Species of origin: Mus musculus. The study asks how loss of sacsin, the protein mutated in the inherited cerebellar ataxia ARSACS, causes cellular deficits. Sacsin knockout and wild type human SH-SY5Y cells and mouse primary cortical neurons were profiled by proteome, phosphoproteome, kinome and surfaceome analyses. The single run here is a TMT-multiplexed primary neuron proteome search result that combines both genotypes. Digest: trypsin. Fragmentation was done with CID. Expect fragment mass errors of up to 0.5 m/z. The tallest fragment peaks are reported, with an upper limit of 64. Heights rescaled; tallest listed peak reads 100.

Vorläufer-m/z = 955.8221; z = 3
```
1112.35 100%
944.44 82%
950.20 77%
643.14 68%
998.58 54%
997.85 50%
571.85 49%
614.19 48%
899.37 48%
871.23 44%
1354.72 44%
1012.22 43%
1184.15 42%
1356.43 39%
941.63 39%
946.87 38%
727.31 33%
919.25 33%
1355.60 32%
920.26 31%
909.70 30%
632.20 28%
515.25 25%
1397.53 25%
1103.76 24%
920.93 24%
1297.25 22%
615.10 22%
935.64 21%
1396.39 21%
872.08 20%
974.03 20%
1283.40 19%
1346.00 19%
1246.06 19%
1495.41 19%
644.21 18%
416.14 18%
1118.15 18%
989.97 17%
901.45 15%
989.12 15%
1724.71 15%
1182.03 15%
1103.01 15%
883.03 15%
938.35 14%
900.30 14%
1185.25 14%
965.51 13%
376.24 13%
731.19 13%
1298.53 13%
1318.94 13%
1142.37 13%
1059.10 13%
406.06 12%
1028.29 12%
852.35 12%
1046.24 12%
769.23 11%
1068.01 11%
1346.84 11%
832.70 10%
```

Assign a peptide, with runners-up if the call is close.
* (+229.16)-AINDLDRDFWNNNESTVQQK(+229.16) (firm)

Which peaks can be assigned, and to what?
* 376.24 = y1
* 632.20 = y3
* 731.19 = y4
* 919.25 = y6
* 997.85 = y14++
* 1112.35 = y16++
* 1283.40 = y19++
* 643.14 = b4
* 871.23 = b6
* 1142.37 = b8
* 571.85 = b8++
* 852.35 = b12++
* 909.70 = b13++
* 974.03 = b14++
* 1068.01 = b16++
* 1182.03 = b18++
* 1246.06 = b19++
* 614.19 = y3-H2O
* 1103.01 = y16-H2O++
* 1059.10 = b16-H2O++
* 615.10 = y3-H2O iso1
* 644.21 = b4 iso1
* 872.08 = b6 iso1

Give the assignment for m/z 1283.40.
The signal at m/z 1283.40 is annotated y19++: the last 19 residues (INDLDRDFWNNNESTVQQK), charge 2+.